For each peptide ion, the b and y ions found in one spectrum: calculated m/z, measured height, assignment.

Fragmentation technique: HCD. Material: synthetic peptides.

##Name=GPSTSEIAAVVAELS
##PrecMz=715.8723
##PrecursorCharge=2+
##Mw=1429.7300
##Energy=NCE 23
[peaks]
ion at 106.050, 11 = y(1)
ion at 219.134, 63 = y(2)
ion at 348.177, 16 = y(3)
ion at 419.214, 25 = y(4)
ion at 518.282, 53 = y(5)
ion at 559.236, 6 = b(6)
ion at 617.350, 20 = y(6)
ion at 672.320, 29 = b(7)
ion at 688.388, 58 = y(7)
ion at 743.357, 19 = b(8)
ion at 759.425, 9 = y(8)
ion at 814.394, 33 = b(9)
ion at 872.509, 6 = y(9)
ion at 913.463, 91 = b(10)
ion at 1012.531, 62 = b(11)
ion at 1083.568, 31 = b(12)
ion at 1212.611, 100 = b(13)

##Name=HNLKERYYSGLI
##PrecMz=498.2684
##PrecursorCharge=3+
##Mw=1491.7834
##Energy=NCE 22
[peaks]
ion at 132.102, 25 = y(1)
ion at 245.186, 3 = y(2)
ion at 252.109, 2 = b(2)
ion at 365.193, 1 = b(3)
ion at 552.783, 1 = b(8)^2
ion at 596.299, 2 = b(9)^2
ion at 624.810, 32 = b(10)^2
ion at 678.370, 1 = y(11)^2
ion at 681.352, 100 = b(11)^2

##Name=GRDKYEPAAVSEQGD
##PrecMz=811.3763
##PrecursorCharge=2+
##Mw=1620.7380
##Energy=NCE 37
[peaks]
ion at 134.045, 36 = y(1)
ion at 191.066, 19 = y(2)
ion at 214.130, 8 = b(2)
ion at 319.125, 29 = y(3)
ion at 329.157, 20 = b(3)
ion at 423.709, 10 = b(7)^2
ion at 448.167, 2 = y(4)
ion at 457.252, 14 = b(4)
ion at 459.227, 18 = b(8)^2
ion at 494.746, 52 = b(9)^2
ion at 535.199, 5 = y(5)
ion at 544.280, 19 = b(10)^2
ion at 587.796, 10 = b(11)^2
ion at 620.315, 17 = b(5)
ion at 634.268, 2 = y(6)
ion at 652.318, 7 = b(12)^2
ion at 716.347, 3 = b(13)^2
ion at 749.358, 100 = b(6)
ion at 846.410, 10 = b(7)
ion at 873.395, 6 = y(9)
ion at 917.448, 25 = b(8)
ion at 988.485, 53 = b(9)
ion at 1087.553, 35 = b(10)
ion at 1174.585, 10 = b(11)
ion at 1303.628, 27 = b(12)

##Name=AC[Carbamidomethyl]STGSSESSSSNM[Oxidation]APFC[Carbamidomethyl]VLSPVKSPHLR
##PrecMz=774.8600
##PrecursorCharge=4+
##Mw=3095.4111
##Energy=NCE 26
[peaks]
ion at 175.119, 4 = y(1)
ion at 232.075, 23 = b(2)
ion at 319.107, 5 = b(3)
ion at 369.224, 2 = y(6)^2
ion at 420.155, 4 = b(4)
ion at 467.285, 3 = y(8)^2
ion at 477.176, 1 = b(5)
ion at 510.801, 4 = y(9)^2
ion at 522.315, 3 = y(4)
ion at 546.305, 20 = y(14)^3
ion at 564.208, 3 = b(6)
ion at 567.343, 2 = y(10)^2
ion at 569.984, 4 = y(15)^3
ion at 609.347, 2 = y(5)
ion at 616.877, 2 = y(11)^2
ion at 618.995, 5 = y(16)^3
ion at 657.010, 3 = y(17)^3
ion at 696.893, 3 = y(12)^2
ion at 773.052, 3 = y(21)^3
ion at 780.283, 5 = b(8)
ion at 818.953, 100 = y(14)^2
ion at 845.077, 3 = y(23)^3
ion at 854.472, 37 = y(15)^2
ion at 867.315, 2 = b(9)
ion at 874.088, 6 = y(24)^3
ion at 926.778, 3 = y(26)^3
ion at 933.563, 5 = y(8)
ion at 955.788, 6 = y(27)^3
ion at 985.011, 12 = y(17)^2
ion at 1020.595, 3 = y(9)
ion at 1028.527, 10 = y(18)^2
ion at 1072.043, 7 = y(19)^2
ion at 1115.559, 4 = y(20)^2
ion at 1133.679, 3 = y(10)
ion at 1159.075, 3 = y(21)^2

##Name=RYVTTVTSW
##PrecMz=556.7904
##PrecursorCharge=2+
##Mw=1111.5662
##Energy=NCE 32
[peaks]
ion at 205.097, 100 = y(1)
ion at 292.129, 75 = y(2)
ion at 393.177, 4 = y(3)
ion at 411.229, 6 = b(7)^2
ion at 419.240, 6 = b(3)
ion at 520.288, 7 = b(4)
ion at 621.336, 50 = b(5)
ion at 720.404, 68 = b(6)
ion at 821.452, 56 = b(7)
ion at 908.484, 52 = b(8)

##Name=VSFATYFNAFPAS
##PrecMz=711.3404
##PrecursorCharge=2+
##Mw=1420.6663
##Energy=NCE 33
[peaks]
ion at 106.050, 2 = y(1)
ion at 177.087, 5 = y(2)
ion at 187.108, 6 = b(2)
ion at 274.140, 100 = y(3)
ion at 334.176, 3 = b(3)
ion at 405.213, 2 = b(4)
ion at 421.208, 8 = y(4)
ion at 506.261, 2 = b(5)
ion at 606.288, 2 = y(6)
ion at 669.324, 3 = b(6)
ion at 753.357, 2 = y(7)
ion at 816.393, 2 = b(7)
ion at 930.436, 3 = b(8)
ion at 1001.473, 9 = b(9)
ion at 1148.541, 1 = b(10)

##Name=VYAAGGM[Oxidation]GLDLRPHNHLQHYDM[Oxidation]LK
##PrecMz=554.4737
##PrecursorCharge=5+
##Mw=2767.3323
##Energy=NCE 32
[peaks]
ion at 147.113, 54 = y(1)
ion at 260.197, 18 = y(2)
ion at 263.139, 94 = b(2)
ion at 334.176, 25 = b(3)
ion at 405.213, 10 = b(4)
ion at 407.232, 23 = y(3)
ion at 519.256, 24 = b(6)
ion at 522.259, 19 = y(4)
ion at 532.266, 25 = y(8)^2
ion at 600.795, 23 = y(9)^2
ion at 606.646, 55 = y(14)^3
ion at 606.974, 73 = b(17)^3
ion at 644.988, 32 = y(15)^3
ion at 657.817, 16 = y(10)^2
ion at 685.323, 33 = y(5)
ion at 701.690, 100 = y(17)^3
ion at 750.702, 18 = y(18)^3
ion at 769.709, 27 = y(19)^3
ion at 774.872, 17 = y(12)^2
ion at 788.716, 79 = y(20)^3
ion at 812.395, 32 = y(21)^3
ion at 822.381, 25 = y(6)
ion at 836.397, 21 = b(9)
ion at 909.465, 24 = y(14)^2
ion at 950.440, 15 = y(7)
ion at 1052.031, 13 = y(17)^2

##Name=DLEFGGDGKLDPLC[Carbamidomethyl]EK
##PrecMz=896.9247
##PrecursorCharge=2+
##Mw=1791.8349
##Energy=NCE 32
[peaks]
ion at 147.113, 8 = y(1)
ion at 229.118, 43 = b(2)
ion at 276.155, 7 = y(2)
ion at 358.161, 28 = b(3)
ion at 436.186, 27 = y(3)
ion at 501.768, 1 = y(8)^2
ion at 505.229, 2 = b(4)
ion at 530.279, 2 = y(9)^2
ion at 549.270, 5 = y(4)
ion at 562.251, 5 = b(5)
ion at 574.267, 1 = b(11)^2
ion at 587.792, 1 = y(10)^2
ion at 616.303, 3 = y(11)^2
ion at 619.272, 1 = b(6)
ion at 644.814, 11 = y(12)^2
ion at 646.323, 100 = y(5)
ion at 679.335, 1 = b(13)^2
ion at 718.348, 20 = y(13)^2
ion at 734.299, 1 = b(7)
ion at 761.350, 13 = y(6)
ion at 782.869, 8 = y(14)^2
ion at 839.411, 3 = y(15)^2
ion at 874.434, 10 = y(7)
ion at 919.416, 6 = b(9)
ion at 1002.529, 2 = y(8)
ion at 1032.500, 5 = b(10)
ion at 1059.550, 12 = y(9)
ion at 1147.527, 22 = b(11)
ion at 1174.577, 3 = y(10)
ion at 1231.599, 7 = y(11)
ion at 1244.579, 1 = b(12)
ion at 1288.620, 18 = y(12)
ion at 1357.663, 2 = b(13)
ion at 1435.689, 10 = y(13)
ion at 1517.694, 1 = b(14)
ion at 1564.731, 2 = y(14)
ion at 1646.737, 1 = b(15)

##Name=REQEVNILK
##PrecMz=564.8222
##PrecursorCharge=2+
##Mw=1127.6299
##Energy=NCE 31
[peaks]
ion at 147.113, 39 = y(1)
ion at 260.197, 33 = y(2)
ion at 286.151, 1 = b(2)
ion at 321.664, 9 = b(5)^2
ion at 373.281, 4 = y(3)
ion at 378.685, 13 = b(6)^2
ion at 414.210, 3 = b(3)
ion at 435.227, 11 = b(7)^2
ion at 487.324, 3 = y(4)
ion at 543.252, 21 = b(4)
ion at 586.392, 3 = y(5)
ion at 642.321, 18 = b(5)
ion at 756.363, 100 = b(6)
ion at 869.448, 88 = b(7)
ion at 982.532, 47 = b(8)

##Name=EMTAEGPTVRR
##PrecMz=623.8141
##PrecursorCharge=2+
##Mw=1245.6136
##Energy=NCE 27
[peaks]
ion at 175.119, 47 = y(1)
ion at 261.090, 10 = b(2)
ion at 343.209, 100 = y(6)^2
ion at 443.249, 8 = y(8)^2
ion at 493.773, 27 = y(9)^2
ion at 559.293, 81 = y(10)^2
ion at 562.218, 5 = b(5)
ion at 685.410, 56 = y(6)
ion at 986.538, 6 = y(9)
ion at 1072.509, 30 = b(10)

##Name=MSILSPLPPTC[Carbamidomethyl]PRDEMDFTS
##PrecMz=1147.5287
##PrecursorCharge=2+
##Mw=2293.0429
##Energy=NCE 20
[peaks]
ion at 104.052, 1 = Imm-M
ion at 207.098, 1 = y(2)
ion at 219.080, 4 = b(2)
ion at 332.164, 25 = b(3)
ion at 354.166, 3 = y(3)
ion at 445.248, 22 = b(4)
ion at 469.193, 2 = y(4)
ion at 532.280, 38 = b(5)
ion at 600.233, 2 = y(5)
ion at 629.333, 13 = b(6)
ion at 742.417, 72 = b(7)
ion at 776.824, 59 = y(13)^2
ion at 833.366, 2 = y(14)^2
ion at 839.470, 4 = b(8)
ion at 847.916, 1 = b(15)^2
ion at 881.892, 57 = y(15)^2
ion at 913.436, 5 = b(16)^2
ion at 925.408, 34 = y(16)^2
ion at 970.949, 12 = b(17)^2
ion at 981.950, 13 = y(17)^2
ion at 1037.570, 5 = b(10)
ion at 1038.492, 7 = y(18)^2
ion at 1044.484, 25 = b(18)^2
ion at 1082.008, 3 = y(19)^2
ion at 1095.007, 29 = b(19)^2
ion at 1097.457, 12 = y(9)
ion at 1197.601, 8 = b(11)
ion at 1257.487, 6 = y(10)
ion at 1450.755, 1 = b(13)
ion at 1455.588, 7 = y(12)
ion at 1552.641, 100 = y(13)
ion at 1565.781, 1 = b(14)
ion at 1665.725, 3 = y(14)
ion at 1694.824, 1 = b(15)
ion at 1762.777, 40 = y(15)
ion at 1825.865, 1 = b(16)
ion at 1849.810, 11 = y(16)

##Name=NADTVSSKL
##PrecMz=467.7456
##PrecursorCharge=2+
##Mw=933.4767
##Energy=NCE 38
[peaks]
ion at 132.102, 73 = y(1)
ion at 186.087, 79 = b(2)
ion at 260.197, 80 = y(2)
ion at 347.229, 36 = y(3)
ion at 434.261, 100 = y(4)
ion at 533.329, 40 = y(5)
ion at 634.377, 31 = y(6)
ion at 749.404, 29 = y(7)

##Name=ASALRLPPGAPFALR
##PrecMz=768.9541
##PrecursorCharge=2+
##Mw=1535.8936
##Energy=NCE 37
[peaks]
ion at 159.076, 7 = b(2)
ion at 175.119, 64 = y(1)
ion at 343.198, 12 = b(4)
ion at 414.740, 4 = y(8)^2
ion at 463.266, 20 = y(9)^2
ion at 499.299, 46 = b(5)
ion at 603.361, 11 = y(5)
ion at 612.383, 15 = b(6)
ion at 731.420, 4 = y(7)
ion at 828.473, 29 = y(8)
ion at 863.510, 6 = b(9)
ion at 925.525, 100 = y(9)
ion at 934.547, 42 = b(10)
ion at 1038.609, 28 = y(10)
ion at 1178.668, 12 = b(12)
ion at 1249.705, 7 = b(13)
ion at 1362.789, 6 = b(14)